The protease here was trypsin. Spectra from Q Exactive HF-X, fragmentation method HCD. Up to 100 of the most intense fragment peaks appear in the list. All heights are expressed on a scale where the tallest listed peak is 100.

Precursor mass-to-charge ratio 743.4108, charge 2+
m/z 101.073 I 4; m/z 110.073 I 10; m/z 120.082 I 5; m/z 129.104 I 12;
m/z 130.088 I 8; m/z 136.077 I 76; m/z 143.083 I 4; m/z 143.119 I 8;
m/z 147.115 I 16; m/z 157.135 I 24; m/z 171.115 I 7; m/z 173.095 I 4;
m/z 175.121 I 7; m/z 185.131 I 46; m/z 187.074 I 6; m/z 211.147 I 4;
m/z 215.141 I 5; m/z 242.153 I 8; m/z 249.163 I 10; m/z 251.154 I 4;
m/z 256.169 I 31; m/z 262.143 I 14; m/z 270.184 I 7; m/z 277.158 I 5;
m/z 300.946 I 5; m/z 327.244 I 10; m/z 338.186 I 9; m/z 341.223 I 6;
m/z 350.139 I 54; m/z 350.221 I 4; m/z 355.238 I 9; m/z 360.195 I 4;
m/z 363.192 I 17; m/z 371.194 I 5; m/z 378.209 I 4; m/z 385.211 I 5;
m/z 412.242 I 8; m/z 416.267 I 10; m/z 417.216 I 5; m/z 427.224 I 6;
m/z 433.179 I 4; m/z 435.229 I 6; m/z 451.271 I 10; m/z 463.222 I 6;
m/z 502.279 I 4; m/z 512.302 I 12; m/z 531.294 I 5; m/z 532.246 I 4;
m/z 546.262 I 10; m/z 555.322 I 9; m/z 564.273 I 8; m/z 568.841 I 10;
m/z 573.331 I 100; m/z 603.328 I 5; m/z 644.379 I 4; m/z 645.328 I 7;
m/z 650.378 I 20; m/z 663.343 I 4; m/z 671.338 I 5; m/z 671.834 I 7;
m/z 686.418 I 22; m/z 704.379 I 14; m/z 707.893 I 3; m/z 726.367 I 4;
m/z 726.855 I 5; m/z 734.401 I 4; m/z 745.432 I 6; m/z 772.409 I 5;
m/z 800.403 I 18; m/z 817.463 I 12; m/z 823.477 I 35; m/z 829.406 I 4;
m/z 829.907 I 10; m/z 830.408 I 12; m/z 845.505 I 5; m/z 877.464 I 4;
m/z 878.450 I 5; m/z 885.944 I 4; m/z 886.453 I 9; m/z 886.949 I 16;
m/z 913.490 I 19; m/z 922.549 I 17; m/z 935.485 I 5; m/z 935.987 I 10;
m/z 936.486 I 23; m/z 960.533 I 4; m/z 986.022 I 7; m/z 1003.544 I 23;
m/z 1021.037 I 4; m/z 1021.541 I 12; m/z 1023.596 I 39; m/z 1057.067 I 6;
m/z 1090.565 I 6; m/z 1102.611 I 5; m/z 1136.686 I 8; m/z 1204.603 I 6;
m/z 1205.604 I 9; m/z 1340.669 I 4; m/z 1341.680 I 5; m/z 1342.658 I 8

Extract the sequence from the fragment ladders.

A precursor at m/z 743.4108 with charge 2+ means a neutral mass of 1484.807 Da.

y series (read from the C-terminus; start 19.018, water plus a proton):
y1 147.115: +128.097 = K
y2 262.143: +115.028 = D
y3 363.192: +101.049 = T
y5 573.331: +210.139 = tentatively L/I + P, order unknown
y6 686.418: +113.087 = L/I
y7 823.477: +137.059 = H
y8 922.549: +99.072 = V
y9 1023.596: +101.047 = T
y10 1136.686: +113.090 = L/I
Going from the last y ion to the whole peptide (MH+): 349.13 = tentatively W + Y, order unknown

b fragments, read from the N-terminus, starting with one proton (1.007):
b(n) 187.074: +186.067 = tentatively W, or A + D, or E + G, order unknown
b(n) 350.139: +163.065 = Y
b(n) 463.222: +113.083 = L/I
b(n) 564.273: +101.051 = T
b(n) 663.343: +99.070 = V
b(n) 800.403: +137.060 = H
b(n) 913.490: +113.087 = L/I

Result: [gap 186.067]YLTVHL[gap 210.139]TDK, incomplete where a mass is shown. L stands for leucine or isoleucine, which have the same mass.

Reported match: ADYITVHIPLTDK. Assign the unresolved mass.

186.067: AD, 186.064 by calculation
210.139: PL, 210.137 by calculation
The whole peptide comes to 1484.787 Da, against 1484.807 measured.

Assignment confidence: 99%
Matched peaks: 110.073 = Imm-H, 129.104 = y1-H2O, 130.088 = y1-NH3, 136.077 = Imm-Y, 147.115 = y1, 187.074 = b2, 211.147 = internal-IP, 215.141 = internal-IT, 249.163 = internal-YI-CO, 251.154 = internal-HI, 262.143 = y2, 277.158 = internal-YI, 338.186 = internal-TVH, 350.139 = b3, 350.221 = internal-VHI, 360.195 = internal-YIT-H2O, 363.192 = y3, 378.209 = internal-YIT, 412.242 = y7(2+), 427.224 = internal-PLTD, 435.229 = a4, 451.271 = internal-ITVH, 463.222 = b4, 512.302 = y9(2+), 546.262 = b5-H2O, 555.322 = y5-H2O, 564.273 = b5, 568.841 = y10(2+), 573.331 = y5, 645.328 = b6-H2O, 650.378 = y11(2+), 663.343 = b6, 686.418 = y6, 707.893 = y12(2+), 734.401 = prec-H2O(2+), 772.409 = a7, 800.403 = b7, 823.477 = y7, 913.490 = b8, 922.549 = y8, 1023.596 = y9, 1136.686 = y10
Apparently also in the isolation window: IAAEVWLTTGAQAR (2+), giving 175.121 = y1, 185.131 = b2, 256.169 = b3, 385.211 = b4, 502.279 = y5, 603.328 = y6, 704.379 = y7, 817.463 = y8, 1003.544 = y9, 1102.611 = y10